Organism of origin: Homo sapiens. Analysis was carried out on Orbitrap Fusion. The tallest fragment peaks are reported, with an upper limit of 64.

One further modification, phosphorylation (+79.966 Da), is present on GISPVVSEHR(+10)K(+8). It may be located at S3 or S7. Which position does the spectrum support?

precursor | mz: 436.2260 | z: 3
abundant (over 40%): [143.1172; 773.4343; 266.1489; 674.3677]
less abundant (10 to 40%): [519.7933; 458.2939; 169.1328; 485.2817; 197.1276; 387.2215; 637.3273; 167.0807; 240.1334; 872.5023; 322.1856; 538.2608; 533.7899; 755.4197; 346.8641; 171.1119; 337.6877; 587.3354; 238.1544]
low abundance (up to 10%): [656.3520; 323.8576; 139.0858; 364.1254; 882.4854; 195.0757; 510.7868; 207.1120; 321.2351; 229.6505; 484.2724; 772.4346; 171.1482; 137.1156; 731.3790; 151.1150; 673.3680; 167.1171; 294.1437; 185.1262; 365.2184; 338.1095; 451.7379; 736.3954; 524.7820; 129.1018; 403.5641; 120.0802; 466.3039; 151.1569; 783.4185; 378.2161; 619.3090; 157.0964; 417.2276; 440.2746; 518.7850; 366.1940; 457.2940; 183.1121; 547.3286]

It is on S3, making the peptide GIS(ph)PVVSEHR(+10)K(+8). Placement on S3 fits y_8(2+) at 485.2817, y_5 at 674.3677 and y_6 at 773.4343; placement on S7 does not.

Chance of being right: 99%
Marked peaks: y_1-18 137.12, a_2 143.12, PV-28 internal 169.13, b_2 171.11, PV internal 197.13, y_3(2+) 229.65, b_3-98 240.13, y_2 321.24, y_8(3+) 323.86, y_5(2+) 337.69, b_3 338.11, S(ph)PV internal 364.13, y_6-18(2+) 378.22, y_6(2+) 387.22, precursor-98(3+) 403.56, y_3 458.29, y_8(2+) 485.28, y_9-98(2+) 519.79, y_4 587.34, y_5-18 656.35, y_5 674.37, y_6-18 755.42, y_6 773.43, y_7 872.50